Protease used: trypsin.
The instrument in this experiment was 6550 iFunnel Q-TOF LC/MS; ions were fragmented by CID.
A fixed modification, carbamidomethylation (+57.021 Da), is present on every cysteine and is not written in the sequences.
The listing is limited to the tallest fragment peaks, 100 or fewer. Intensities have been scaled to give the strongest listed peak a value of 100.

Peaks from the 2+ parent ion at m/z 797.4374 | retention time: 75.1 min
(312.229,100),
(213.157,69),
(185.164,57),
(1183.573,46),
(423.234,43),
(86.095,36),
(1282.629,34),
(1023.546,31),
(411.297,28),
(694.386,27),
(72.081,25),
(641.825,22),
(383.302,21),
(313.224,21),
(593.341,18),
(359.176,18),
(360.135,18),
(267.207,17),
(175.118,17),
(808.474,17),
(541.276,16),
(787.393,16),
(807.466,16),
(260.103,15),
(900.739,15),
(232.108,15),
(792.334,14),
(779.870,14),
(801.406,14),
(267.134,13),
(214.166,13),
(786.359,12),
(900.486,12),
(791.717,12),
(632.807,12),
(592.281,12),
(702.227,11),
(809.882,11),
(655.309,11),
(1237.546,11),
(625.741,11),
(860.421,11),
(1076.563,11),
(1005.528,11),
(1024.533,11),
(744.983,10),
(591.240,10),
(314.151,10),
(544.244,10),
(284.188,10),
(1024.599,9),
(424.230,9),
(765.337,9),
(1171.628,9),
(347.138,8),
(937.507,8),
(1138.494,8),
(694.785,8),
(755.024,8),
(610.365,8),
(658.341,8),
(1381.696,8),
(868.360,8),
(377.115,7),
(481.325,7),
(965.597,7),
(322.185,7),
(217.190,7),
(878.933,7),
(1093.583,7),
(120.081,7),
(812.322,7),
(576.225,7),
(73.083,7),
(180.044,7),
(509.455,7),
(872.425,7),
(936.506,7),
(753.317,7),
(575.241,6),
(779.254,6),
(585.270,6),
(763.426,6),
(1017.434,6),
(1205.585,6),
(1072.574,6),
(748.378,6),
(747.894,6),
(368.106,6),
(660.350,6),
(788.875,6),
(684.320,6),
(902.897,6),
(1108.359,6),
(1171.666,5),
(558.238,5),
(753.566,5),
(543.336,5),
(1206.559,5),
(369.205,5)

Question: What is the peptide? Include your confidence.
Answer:
1) VLVVCSEITAVTFR | 99%

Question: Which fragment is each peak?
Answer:
72.08 → imm. V
86.10 → imm. L/I
120.08 → imm. F
175.12 → y1
185.16 → a2
213.16 → b2
232.11 → internal-VC-CO
260.10 → internal-VC
312.23 → b3
322.19 → y2
347.14 → internal-VCS
383.30 → a4
411.30 → b4
423.23 → y3
592.28 → y10^2
593.34 → y5
632.81 → y11-H2O^2
641.83 → y11^2
694.39 → y6
747.89 → y13^2
787.39 → b7
807.47 → y7
900.49 → b8
936.51 → y8
1005.53 → y9-H2O
1023.55 → y9
1072.57 → b10
1171.63 → b11
1183.57 → y10
1282.63 → y11
1381.70 → y12

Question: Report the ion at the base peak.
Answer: m/z 312.229 is identified as b3, representing the first 3 residues (VLV), charge 1+.

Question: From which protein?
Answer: Stilbene synthase (STS2, A0A1W6GW47), residues 189 to 202 (other genes whose proteins hold it: 11).

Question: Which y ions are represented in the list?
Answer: y1, y2, y3, y5, y6, y7, y8, y9, y10, y11, y12 and y13.

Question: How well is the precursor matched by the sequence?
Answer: +0.4 ppm, based on a calculated m/z of 797.4371.